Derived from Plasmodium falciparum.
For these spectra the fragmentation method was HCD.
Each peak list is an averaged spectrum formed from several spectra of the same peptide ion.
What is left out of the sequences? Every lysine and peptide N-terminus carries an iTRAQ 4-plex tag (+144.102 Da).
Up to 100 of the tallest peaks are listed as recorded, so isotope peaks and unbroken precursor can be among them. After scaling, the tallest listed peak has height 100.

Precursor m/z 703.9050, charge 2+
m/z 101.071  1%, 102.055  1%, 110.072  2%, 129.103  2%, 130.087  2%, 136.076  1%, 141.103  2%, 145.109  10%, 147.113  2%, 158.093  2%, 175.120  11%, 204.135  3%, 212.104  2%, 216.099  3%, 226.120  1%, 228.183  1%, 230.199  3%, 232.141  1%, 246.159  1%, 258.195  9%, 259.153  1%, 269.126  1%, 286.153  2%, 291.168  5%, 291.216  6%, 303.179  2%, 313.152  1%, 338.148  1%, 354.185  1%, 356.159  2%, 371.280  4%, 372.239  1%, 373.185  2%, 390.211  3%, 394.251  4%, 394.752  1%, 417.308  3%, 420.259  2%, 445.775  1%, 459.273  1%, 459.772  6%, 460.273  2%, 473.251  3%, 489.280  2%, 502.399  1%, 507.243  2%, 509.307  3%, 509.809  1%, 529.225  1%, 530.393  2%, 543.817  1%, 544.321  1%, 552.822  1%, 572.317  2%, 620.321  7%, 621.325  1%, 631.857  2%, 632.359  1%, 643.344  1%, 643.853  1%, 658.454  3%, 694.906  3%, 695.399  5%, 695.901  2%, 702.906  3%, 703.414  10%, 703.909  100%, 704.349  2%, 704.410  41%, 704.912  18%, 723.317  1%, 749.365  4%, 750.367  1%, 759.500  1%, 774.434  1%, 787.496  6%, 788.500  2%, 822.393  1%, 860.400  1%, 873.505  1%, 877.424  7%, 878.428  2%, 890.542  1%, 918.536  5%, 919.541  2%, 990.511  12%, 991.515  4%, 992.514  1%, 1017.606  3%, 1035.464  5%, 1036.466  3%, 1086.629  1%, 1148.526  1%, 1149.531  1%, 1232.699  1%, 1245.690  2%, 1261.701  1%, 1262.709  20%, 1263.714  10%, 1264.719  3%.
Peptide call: KLQEMVSQR (firm)
Chemical formula: C54[13C]6H107N17[15N]2O17S
Matched intensity: 68%
Residues whose order the peaks leave open: none
Fragment ions:
- y1, 175.120
- y2, 303.179
- y3, 390.211
- y4, 489.280
- y5, 620.321
- y6, 749.365
- y7, 877.424
- y8, 990.511
- b1, 417.308
- b2, 530.393
- b3, 658.454
- b4, 787.496
- b4 2+, 394.251
- b5, 918.536
- b5 2+, 459.772
- b6, 1017.606
- b6 2+, 509.307
- b7 2+, 552.822
- b8, 1232.699
- y1-NH3, 158.093
- y2-NH3, 286.153
- y3-NH3, 373.185
- y7-NH3, 860.400
- b7-H2O, 1086.629
- b7-H2O 2+, 543.817
- a2, 502.399
- a4, 759.500
- a5, 890.542
- p-H2O 2+, 694.906
- p-NH3 2+, 695.399
- p 2+, 703.909
- int. SQ, 216.099
- Q immonium, 101.071
- E immonium, 102.055
- tag ion, 145.109
- b4 2+ iso1, 394.752
- b5 2+ iso1, 460.273
- b6 2+ iso1, 509.809
- b7-H2O 2+ iso1, 544.321
- y5 iso1, 621.325
- p-NH3 2+ iso1, 695.901
- p 2+ iso1, 704.410
- p 2+ iso2, 704.912
- y6 iso1, 750.367
- b4 iso1, 788.500
- y7 iso1, 878.428
- b5 iso1, 919.541
- y8 iso1, 991.515
- y8 iso2, 992.514